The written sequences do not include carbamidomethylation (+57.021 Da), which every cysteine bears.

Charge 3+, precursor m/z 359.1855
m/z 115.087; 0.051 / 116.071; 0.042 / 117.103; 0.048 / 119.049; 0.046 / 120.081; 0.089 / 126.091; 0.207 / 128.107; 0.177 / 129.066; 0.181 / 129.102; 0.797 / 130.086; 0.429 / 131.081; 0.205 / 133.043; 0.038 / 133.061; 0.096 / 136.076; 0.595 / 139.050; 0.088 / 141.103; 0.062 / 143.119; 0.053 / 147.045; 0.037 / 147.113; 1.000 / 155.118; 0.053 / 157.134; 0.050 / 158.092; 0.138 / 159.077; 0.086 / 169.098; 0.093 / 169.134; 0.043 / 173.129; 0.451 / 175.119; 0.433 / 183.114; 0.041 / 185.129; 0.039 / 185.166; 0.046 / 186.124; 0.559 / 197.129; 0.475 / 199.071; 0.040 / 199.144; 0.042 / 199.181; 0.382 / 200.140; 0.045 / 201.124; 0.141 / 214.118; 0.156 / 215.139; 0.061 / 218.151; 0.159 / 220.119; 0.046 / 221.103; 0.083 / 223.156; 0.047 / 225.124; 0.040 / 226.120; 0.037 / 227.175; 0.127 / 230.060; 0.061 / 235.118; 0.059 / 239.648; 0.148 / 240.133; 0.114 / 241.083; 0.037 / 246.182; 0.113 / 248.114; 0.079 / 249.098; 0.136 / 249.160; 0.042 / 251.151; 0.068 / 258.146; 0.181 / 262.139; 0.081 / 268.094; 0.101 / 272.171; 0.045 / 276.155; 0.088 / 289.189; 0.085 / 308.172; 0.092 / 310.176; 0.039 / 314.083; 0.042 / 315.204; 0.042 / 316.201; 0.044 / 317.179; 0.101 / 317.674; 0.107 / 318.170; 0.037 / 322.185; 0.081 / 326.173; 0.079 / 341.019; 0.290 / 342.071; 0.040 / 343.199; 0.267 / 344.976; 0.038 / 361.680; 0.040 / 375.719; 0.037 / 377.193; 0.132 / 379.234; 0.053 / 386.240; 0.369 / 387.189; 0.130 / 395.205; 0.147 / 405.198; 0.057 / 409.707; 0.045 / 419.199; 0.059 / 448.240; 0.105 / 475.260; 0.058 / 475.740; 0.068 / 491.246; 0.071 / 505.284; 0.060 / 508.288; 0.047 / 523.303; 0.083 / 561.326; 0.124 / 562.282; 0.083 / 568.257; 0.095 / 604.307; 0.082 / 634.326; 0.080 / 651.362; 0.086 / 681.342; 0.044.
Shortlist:
#1 SK[Acetyl]HLYEEK (low)
#2 [Acetyl]-SKHLYEEK (low)
Too few site-determining ions to place the modification firmly.
Measured neutral mass: 1074.535 Da
Peak identities (first sequence):
- 126.091: imm. K(ac)-NH3
- 129.102: y1-H2O
- 130.086: y1-NH3
- 136.076: imm. Y
- 143.119: imm. K(ac)
- 147.113: y1
- 240.133: b2-H2O
- 258.146: b2
- 276.155: y2
- 377.193: b3-H2O
- 387.189: y3-H2O
- 395.205: b3
- 405.198: y3
- 409.707: y6^2
- 508.288: b4
- 568.257: y4
- 681.342: y5

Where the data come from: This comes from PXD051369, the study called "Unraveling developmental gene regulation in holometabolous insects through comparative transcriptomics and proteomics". organism=Bombyx mori. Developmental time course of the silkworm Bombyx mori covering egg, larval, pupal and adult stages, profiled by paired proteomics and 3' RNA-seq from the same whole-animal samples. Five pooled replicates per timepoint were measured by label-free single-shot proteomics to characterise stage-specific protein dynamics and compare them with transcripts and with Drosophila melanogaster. Experimental condition: material: whole animal; time: egg, freshly laid (white); stage: egg. Proteins were subjected to digestion with trypsin. Note that the data were acquired on Orbitrap Exploris 480 with HCD fragmentation.